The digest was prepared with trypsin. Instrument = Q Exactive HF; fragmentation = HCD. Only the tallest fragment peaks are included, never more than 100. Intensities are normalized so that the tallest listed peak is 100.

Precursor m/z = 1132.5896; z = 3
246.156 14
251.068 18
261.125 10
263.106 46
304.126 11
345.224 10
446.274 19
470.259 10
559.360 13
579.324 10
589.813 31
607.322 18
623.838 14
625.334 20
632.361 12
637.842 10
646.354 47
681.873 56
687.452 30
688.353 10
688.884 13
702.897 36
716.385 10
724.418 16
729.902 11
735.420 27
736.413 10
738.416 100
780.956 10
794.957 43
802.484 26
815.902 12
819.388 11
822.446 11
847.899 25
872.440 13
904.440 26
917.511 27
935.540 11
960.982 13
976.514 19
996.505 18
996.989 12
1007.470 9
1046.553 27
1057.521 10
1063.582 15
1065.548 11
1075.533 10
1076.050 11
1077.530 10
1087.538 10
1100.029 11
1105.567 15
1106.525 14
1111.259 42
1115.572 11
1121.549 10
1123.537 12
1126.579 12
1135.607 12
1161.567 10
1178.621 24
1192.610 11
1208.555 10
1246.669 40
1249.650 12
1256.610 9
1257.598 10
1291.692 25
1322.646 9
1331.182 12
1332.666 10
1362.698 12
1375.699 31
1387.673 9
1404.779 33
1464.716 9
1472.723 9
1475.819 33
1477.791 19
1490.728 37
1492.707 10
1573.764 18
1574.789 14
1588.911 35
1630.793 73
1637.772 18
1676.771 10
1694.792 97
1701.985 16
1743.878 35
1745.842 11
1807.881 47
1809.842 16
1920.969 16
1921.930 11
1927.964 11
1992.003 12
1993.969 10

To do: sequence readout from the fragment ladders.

Since the precursor at m/z 1132.5896 has charge 3+, its neutral mass is 3394.747 Da.

y ions: C-terminus first, starting mass water plus a proton (19.018):
y2 246.156: +227.138 = a gap, perhaps A + R, or L/I + N, or Q + V
y3 345.224: +99.068 = V
y4 446.274: +101.050 = T
y5 559.360: +113.086 = L/I
y6 687.452: +128.092 = K
y7 802.484: +115.032 = D
y8 917.511: +115.027 = D
y9 1046.553: +129.042 = E
y11 1246.669: +200.116 = a gap, perhaps L/I + S, or T + V
y12 1375.699: +129.030 = E
y13 1490.728: +115.029 = D
y14 1637.772: +147.044 = M(+15.99)
y15 1694.792: +57.020 = G
y16 1807.881: +113.089 = L/I
y17 1920.969: +113.088 = L/I
y18 1992.003: +71.034 = A
Delta (MH+ - last y): 1403.75 = residues not identified by this step

b series read N-terminus first; origin at a proton (1.007):
b 470.259: +469.252 = residues not identified by this step
b 607.322: +137.063 = H
b 735.420: +128.098 = K
b 822.446: +87.026 = S
b 935.540: +113.094 = L/I
b 1063.582: +128.042 = Q
b 1178.621: +115.039 = D
b 1291.692: +113.071 = L/I
b 1404.779: +113.087 = L/I
b 1475.819: +71.040 = A
b 1588.911: +113.092 = L/I
b 1701.985: +113.074 = L/I

Reading, N- to C-terminus: <469.252>HKSLQDLLALLGM(+15.99)DE<200.116>EDDKLTV<227.138> (unresolved stretches are given as masses). Any L could be I.

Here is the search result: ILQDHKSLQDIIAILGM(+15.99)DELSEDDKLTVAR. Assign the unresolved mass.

- ILQD: calculated 469.254, observed 469.252
- LS: calculated 200.116, observed 200.116
- AR: calculated 227.138, observed 227.138
The whole peptide comes to 3394.765 Da, against 3394.747 measured.

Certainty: probable, 90%
Peak annotations: y_2 at 246.156, y_3 at 345.224, y_4 at 446.274, y_5 at 559.360, y_6 at 687.452, y_7 at 802.484, y_8 at 917.511, y_9 at 1046.553, y_11 at 1246.669, y_11++ at 623.838, y_12 at 1375.699, y_12++ at 688.353, y_13 at 1490.728, y_14 at 1637.772, y_14++ at 819.388, y_15 at 1694.792, y_15++ at 847.899, y_16 at 1807.881, y_16++ at 904.440, y_17 at 1920.969, y_17++ at 960.982, y_18 at 1992.003, y_18++ at 996.505, y_24++ at 1331.182, b_4 at 470.259, b_5 at 607.322, b_6 at 735.420, b_7 at 822.446, b_8 at 935.540, b_9 at 1063.582, b_10 at 1178.621, b_10++ at 589.813, b_11 at 1291.692, b_11++ at 646.354, b_12 at 1404.779, b_12++ at 702.897, b_13 at 1475.819, b_13++ at 738.416, b_14 at 1588.911, b_14++ at 794.957, b_15 at 1701.985, y_10-H2O at 1115.572, y_13-H2O at 1472.723, y_14-CH4SO at 1573.764, y_15-CH4SO at 1630.793, y_15-H2O at 1676.771, y_15-CH4SO++ at 815.902, y_16-CH4SO at 1743.878, y_16-CH4SO++ at 872.440, b_11-NH3++ at 637.842, b_13-NH3++ at 729.902, a_5 at 579.324, prec-CH4SO+++ at 1111.259, prec-H2O+++ at 1126.579